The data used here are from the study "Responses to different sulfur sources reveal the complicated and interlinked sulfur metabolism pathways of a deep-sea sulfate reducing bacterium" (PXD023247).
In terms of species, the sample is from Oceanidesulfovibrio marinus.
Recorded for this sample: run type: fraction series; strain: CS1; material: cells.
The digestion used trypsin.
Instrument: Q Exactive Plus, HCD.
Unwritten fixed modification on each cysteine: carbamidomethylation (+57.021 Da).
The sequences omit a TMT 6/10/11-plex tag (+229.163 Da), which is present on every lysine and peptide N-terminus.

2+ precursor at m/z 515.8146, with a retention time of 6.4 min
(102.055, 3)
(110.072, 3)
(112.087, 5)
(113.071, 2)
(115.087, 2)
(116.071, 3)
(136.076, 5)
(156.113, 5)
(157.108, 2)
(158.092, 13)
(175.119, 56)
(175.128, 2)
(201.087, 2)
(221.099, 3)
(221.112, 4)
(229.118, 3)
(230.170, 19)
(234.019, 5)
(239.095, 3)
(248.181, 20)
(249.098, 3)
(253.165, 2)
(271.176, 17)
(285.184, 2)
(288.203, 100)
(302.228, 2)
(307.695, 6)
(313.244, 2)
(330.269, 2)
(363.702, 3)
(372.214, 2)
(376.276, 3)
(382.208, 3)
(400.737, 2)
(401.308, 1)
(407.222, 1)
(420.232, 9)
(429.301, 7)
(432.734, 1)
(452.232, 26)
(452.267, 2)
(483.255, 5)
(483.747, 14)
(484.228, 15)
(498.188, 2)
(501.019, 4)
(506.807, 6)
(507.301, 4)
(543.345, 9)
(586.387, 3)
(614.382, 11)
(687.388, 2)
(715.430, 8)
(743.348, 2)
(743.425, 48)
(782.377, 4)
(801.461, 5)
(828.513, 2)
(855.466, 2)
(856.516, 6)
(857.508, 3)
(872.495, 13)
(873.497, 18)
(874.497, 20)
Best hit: unidentified